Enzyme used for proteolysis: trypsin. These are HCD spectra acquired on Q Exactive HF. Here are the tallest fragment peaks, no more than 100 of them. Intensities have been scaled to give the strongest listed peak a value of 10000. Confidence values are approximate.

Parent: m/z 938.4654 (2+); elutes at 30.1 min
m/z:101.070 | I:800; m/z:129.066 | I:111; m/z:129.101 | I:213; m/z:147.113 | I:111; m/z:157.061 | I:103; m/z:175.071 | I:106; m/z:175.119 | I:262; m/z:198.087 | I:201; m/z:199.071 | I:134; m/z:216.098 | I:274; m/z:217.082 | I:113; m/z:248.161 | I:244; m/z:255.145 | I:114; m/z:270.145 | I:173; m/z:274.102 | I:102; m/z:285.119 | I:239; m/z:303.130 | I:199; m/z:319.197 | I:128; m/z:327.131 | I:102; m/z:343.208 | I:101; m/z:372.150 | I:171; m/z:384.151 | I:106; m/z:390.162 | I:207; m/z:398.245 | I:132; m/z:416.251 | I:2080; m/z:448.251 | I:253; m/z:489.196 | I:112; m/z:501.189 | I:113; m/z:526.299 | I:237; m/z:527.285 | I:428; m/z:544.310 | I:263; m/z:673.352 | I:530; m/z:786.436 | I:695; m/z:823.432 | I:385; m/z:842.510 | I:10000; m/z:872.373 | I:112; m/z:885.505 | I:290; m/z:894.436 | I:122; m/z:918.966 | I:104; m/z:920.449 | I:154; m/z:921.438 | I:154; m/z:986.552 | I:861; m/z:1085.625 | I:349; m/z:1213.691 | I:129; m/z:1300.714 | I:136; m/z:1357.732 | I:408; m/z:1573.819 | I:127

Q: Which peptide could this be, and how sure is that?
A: SSQSEGSQVTVIEQPATK [99%]

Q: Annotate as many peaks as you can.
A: 147.113 y1+ | 248.161 y2+ | 319.197 y3+ | 416.251 y4+ | 544.310 y5+ | 673.352 y6+ | 786.436 y7+ | 885.505 y8+ | 986.552 y9+ | 1085.625 y10+ | 1300.714 y12+ | 1357.732 y13+ | 1573.819 y15+ | 175.071 b2+ | 303.130 b3+ | 390.162 b4+ | 129.101 y1-H2O+ | 526.299 y5-H2O+ | 527.285 y5-NH3+ | 157.061 b2-H2O+ | 285.119 b3-H2O+ | 372.150 b4-H2O+ | 501.189 b5-H2O+ | 872.373 b9-H2O+ | 270.145 internal-PAT | 274.102 internal-SEG | 101.070 Q immonium

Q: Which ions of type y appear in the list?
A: y1, y2, y3, y4, y5, y6, y7, y8, y9, y10, y12, y13 and y15.